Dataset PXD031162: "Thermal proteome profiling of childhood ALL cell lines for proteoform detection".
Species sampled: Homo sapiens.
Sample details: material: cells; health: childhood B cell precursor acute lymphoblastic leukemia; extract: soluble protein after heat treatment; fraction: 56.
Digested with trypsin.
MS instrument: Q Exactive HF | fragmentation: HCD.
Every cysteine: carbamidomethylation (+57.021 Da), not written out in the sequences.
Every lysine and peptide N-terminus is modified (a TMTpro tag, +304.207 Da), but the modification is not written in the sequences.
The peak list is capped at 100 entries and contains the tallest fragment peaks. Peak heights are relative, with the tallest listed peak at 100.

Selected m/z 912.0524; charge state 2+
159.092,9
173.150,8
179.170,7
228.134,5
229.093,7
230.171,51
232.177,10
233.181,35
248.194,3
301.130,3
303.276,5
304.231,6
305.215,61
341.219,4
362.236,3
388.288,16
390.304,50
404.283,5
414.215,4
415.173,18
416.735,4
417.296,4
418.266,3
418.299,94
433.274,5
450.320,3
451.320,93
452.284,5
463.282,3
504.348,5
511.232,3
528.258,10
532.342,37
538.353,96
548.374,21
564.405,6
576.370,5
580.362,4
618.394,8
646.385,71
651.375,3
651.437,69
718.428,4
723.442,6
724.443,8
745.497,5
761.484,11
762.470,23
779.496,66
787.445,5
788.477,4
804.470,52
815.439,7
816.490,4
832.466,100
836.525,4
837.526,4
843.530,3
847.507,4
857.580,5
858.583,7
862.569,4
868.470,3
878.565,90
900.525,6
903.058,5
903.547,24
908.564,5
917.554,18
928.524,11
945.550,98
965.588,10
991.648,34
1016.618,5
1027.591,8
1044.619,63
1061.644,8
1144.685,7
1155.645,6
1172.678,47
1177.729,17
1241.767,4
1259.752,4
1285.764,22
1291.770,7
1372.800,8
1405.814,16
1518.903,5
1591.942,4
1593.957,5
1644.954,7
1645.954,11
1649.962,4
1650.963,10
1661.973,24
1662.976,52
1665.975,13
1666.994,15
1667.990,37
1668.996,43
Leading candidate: INNWIVQLSK
Assignment confidence: 0.90
Modifications: only the fixed ones | Monoisotopic mass: 1822.0962 Da | Cleavages seen: 9 of 9 | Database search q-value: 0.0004 | Observed mass: 1822.090 Da | Order not shown by the fragments: none
Matched peaks:
  832.466 b4
  945.550 b5
  538.353 y2
  418.299 b1
  451.320 y1
  878.565 y5
  646.385 b3
  651.437 y3
  779.496 y4
  1044.619 b6
  305.215 intact tag
  804.470 a4
  390.304 a1
  1172.678 b7
  532.342 b2
  991.648 y6
  903.547 p-NH3²⁺
  762.470 y4-NH3
  1285.764 b8
  917.554 a5
  415.173 internal-NNW
  1177.729 y7
  1405.814 y9
  928.524 b5-NH3
  761.484 y4-H2O
  528.258 internal-NNWI
  159.092 imm. W
  618.394 a3
  1027.591 b6-NH3
  1372.800 b9
  815.439 b4-NH3
  1291.770 y8
  229.093 internal-NN
  1144.685 a7
  1155.645 b7-NH3
  228.134 internal-VQ
  1016.618 a6
  504.348 a2
  903.058 p-H2O²⁺
  414.215 internal-NWI
  341.219 internal-IVQ
  580.362 y7-H2O²⁺
  301.130 internal-NW